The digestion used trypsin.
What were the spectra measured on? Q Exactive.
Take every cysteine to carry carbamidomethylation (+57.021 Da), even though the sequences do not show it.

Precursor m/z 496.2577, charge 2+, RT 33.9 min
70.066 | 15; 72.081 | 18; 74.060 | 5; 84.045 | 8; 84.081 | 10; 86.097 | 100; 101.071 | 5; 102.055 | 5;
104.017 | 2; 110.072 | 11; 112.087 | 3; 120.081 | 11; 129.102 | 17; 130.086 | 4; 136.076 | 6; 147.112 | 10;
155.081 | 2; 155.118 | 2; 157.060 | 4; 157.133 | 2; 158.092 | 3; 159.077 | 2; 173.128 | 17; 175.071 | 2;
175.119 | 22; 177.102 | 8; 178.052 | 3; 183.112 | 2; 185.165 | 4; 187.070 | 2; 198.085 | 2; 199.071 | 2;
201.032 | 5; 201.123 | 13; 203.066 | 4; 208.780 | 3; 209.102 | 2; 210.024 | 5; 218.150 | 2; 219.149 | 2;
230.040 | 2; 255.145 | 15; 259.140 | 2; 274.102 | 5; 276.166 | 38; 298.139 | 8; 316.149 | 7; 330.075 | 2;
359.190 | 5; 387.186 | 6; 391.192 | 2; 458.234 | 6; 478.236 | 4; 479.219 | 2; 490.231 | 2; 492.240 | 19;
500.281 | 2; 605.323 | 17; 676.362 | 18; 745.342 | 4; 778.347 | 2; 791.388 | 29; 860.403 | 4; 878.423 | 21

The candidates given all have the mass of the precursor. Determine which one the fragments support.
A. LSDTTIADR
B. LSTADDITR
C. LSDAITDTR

C, LSDAITDTR. In terms of matched b and y ions, the counts are 6 for A, 5 for B and 11 for C.

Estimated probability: 0.99
Peak assignments: 74.060 -> immonium T, 86.097 -> immonium L/I, 112.087 -> immonium R-17, 158.092 -> y1-17, 159.077 -> internal DA-28, 173.128 -> a2, 175.071 -> internal SD-28, 175.119 -> y1, 183.112 -> b2-18, 187.070 -> internal DA, 201.123 -> b2, 203.066 -> internal SD, 259.140 -> y2-17, 274.102 -> internal SDA, 276.166 -> y2, 298.139 -> b3-18, 316.149 -> b3, 359.190 -> a4, 387.186 -> b4, 391.192 -> y3, 492.240 -> y4, 605.323 -> y5, 676.362 -> y6, 791.388 -> y7, 860.403 -> y8-18, 878.423 -> y8